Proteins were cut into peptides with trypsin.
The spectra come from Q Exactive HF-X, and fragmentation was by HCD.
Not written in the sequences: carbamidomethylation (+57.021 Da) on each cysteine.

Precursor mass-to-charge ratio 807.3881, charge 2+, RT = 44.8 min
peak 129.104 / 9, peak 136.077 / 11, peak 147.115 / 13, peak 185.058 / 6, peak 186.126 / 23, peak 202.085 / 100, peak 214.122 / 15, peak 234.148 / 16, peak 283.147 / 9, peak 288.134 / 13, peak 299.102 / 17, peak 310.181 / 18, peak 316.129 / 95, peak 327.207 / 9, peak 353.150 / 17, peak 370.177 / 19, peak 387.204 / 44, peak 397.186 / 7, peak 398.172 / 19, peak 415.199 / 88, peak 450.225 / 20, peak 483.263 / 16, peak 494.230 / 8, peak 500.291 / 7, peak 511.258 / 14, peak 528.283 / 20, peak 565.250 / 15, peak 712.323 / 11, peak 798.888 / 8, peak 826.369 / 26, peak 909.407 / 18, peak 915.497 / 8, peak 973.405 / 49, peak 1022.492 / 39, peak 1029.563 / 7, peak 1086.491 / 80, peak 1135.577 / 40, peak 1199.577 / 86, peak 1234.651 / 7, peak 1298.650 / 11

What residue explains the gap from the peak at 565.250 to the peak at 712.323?
The spacing of 147.073 matches phenylalanine (F), whose residue mass is 147.068.

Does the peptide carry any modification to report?
Yes, the peptide carries oxidation on M7.

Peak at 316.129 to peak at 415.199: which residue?
gap=99.070; residue=valine (V); residue mass=99.068

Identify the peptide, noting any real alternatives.
1. SNNVIIM[Oxidation]NFDSESK, probability 99%

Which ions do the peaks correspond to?
* 147.115 = y1
* 234.148 = y2
* 450.225 = y4
* 565.250 = y5
* 712.323 = y6
* 826.369 = y7
* 973.405 = y8
* 1086.491 = y9
* 1199.577 = y10
* 1298.650 = y11
* 202.085 = b2
* 316.129 = b3
* 415.199 = b4
* 528.283 = b5
* 129.104 = y1-18
* 909.407 = y8-64
* 1022.492 = y9-64
* 1135.577 = y10-64
* 1234.651 = y11-64
* 185.058 = b2-17
* 299.102 = b3-17
* 397.186 = b4-18
* 398.172 = b4-17
* 511.258 = b5-17
* 288.134 = a3
* 387.204 = a4
* 500.291 = a5
* 186.126 = int. NV-28
* 214.122 = int. NV
* 327.207 = int. NVI

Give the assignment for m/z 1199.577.
The signal at m/z 1199.577 corresponds to y10, namely the last 10 residues (IIMNFDSESK), charge 1+.